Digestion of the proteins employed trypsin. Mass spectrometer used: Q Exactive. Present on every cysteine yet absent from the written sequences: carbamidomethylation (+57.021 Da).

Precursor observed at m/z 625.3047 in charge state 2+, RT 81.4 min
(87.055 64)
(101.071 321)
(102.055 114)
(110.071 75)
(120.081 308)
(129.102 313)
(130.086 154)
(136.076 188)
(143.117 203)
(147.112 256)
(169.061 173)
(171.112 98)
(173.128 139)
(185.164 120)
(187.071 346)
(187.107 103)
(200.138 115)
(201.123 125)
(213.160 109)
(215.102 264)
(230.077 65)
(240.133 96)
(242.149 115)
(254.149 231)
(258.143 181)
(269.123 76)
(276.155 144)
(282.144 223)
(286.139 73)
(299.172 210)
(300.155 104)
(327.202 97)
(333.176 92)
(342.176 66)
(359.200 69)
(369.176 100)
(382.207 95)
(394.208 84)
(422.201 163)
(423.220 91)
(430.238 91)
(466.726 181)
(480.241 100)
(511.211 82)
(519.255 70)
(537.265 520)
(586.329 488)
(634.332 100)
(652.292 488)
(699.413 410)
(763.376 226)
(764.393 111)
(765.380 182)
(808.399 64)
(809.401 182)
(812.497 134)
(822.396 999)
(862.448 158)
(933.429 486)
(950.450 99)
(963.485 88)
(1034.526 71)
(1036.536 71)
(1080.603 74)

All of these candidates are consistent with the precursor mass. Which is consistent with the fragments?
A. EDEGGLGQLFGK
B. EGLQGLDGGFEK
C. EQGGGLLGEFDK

B

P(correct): 0.99
Ions assigned:
imm. Q: 101.071
a1: 102.055
imm. F: 120.081
y1-H2O: 129.102
y1-NH3: 130.086
int GL-CO: 143.117
y1: 147.112
b2-H2O: 169.061
int GL: 171.112
b2: 187.071
int DGG: 230.077
int LQ: 242.149
y2-H2O: 258.143
y2: 276.155
b3-H2O: 282.144
int GLD: 286.139
int GLQ: 299.172
b3: 300.155
y3: 423.220
y9-H2O^2: 466.726
y4: 480.241
y5-H2O: 519.255
y5: 537.265
y6: 652.292
y7: 765.380
y8: 822.396
y9-NH3: 933.429
y9: 950.450